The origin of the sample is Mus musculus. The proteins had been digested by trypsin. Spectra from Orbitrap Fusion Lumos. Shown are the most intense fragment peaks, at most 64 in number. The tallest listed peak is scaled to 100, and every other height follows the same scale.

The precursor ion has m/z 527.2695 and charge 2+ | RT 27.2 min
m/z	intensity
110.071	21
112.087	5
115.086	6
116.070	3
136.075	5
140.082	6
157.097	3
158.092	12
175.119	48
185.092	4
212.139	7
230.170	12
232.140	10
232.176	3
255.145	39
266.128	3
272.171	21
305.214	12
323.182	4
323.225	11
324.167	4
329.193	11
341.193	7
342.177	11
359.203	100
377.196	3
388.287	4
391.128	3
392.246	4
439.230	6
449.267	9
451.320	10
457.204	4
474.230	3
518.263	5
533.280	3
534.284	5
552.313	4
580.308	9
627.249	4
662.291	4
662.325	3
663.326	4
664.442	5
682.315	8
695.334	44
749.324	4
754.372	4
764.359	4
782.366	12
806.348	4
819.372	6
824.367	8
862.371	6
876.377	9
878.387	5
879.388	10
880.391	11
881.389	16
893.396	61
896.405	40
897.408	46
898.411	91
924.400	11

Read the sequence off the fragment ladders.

Neutral mass 1052.524 Da (precursor m/z 527.2695, 2+).

We read the y series from the C-terminus, starting from water plus a proton (19.018):
y1 175.119: +156.101 = R
y2 272.171: +97.052 = P
y3 359.203: +87.032 = S
y4 474.230: +115.027 = D
y6 662.291: +188.061 = a gap consistent with G + M, or S + T
From the last y ion to the intact peptide (MH+): 391.24 = S with the terminal +304.21

b ions: N-terminus first, starting mass one proton (1.007):
b1 392.246: +391.239 = S with the terminal +304.21
b2 449.267: +57.021 = G
b3 580.308: +131.041 = M
b4 695.334: +115.026 = D
b5 782.366: +87.032 = S
Step from the last b ion to MH+ less water: 253.16 = a gap consistent with P + R

The peptide that matches is [TMTpro]-SGMDSPR, with a calculated mass of 1052.525 Da.

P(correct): 99%
Ions assigned: Imm-R-NH3 at 112.087 | y1-NH3 at 158.092 | y1 at 175.119 | y2-NH3 at 255.145 | y2 at 272.171 | cleaved tag at 305.214 | y3-H2O at 341.193 | y3-NH3 at 342.177 | y3 at 359.203 | int GMDS at 391.128 | b1 at 392.246 | b2 at 449.267 | y4-NH3 at 457.204 | y4 at 474.230 | p-H2O²⁺ at 518.263 | a3 at 552.313 | b3 at 580.308 | y6 at 662.291 | b4 at 695.334 | a5 at 754.372 | b5-H2O at 764.359 | b5 at 782.366
Probably mixed in: [TMTpro]-NDEVHQDTYR [z=3] - y3 at 439.230 | b2 at 534.284 | b3 at 663.326 | y5 at 682.315 | y6 at 819.372